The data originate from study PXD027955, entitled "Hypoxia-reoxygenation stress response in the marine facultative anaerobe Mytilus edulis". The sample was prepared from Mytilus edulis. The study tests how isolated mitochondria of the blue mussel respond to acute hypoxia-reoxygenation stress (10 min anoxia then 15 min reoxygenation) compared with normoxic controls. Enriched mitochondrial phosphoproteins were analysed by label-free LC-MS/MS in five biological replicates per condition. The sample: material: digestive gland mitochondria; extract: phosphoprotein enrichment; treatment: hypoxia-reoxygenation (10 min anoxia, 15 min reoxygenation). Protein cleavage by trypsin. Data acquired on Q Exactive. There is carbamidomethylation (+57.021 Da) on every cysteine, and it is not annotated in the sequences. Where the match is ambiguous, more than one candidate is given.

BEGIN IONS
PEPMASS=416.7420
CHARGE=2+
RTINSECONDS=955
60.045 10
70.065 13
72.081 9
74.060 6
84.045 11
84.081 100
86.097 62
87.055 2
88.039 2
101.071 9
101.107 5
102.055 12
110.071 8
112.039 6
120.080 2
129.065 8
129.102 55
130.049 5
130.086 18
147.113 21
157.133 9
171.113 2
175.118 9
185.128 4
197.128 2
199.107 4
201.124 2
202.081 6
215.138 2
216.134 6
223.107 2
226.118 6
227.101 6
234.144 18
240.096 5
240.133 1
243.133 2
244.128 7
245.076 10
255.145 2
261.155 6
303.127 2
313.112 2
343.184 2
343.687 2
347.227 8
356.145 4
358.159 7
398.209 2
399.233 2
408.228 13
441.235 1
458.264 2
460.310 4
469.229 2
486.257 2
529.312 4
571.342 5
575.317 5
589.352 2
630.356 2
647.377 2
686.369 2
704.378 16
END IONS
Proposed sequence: KDEILSK
Posterior probability: 0.70
Could also be: KDEIISK (confidence 0.30)
Leucine and isoleucine cannot be told apart here.
Neutral mass: 831.469 Da
Fragment annotation (best match): 60.045 Imm-S, 84.045 Imm-E-H2O, 84.081 Imm-K-NH3, 86.097 Imm-L/I, 88.039 Imm-D, 101.107 a1, 102.055 Imm-E, 129.102 y1-H2O, 130.086 y1-NH3, 147.113 y1, 216.134 a2, 226.118 b2-H2O, 227.101 b2-NH3, 234.144 y2, 244.128 b2, 343.687 b6^2+, 347.227 y3, 356.145 b3-NH3, 358.159 internal-DEI, 408.228 parent-NH3^2+, 460.310 y4, 469.229 b4-NH3, 486.257 b4, 571.342 y5-H2O, 589.352 y5, 686.369 b6, 704.378 y6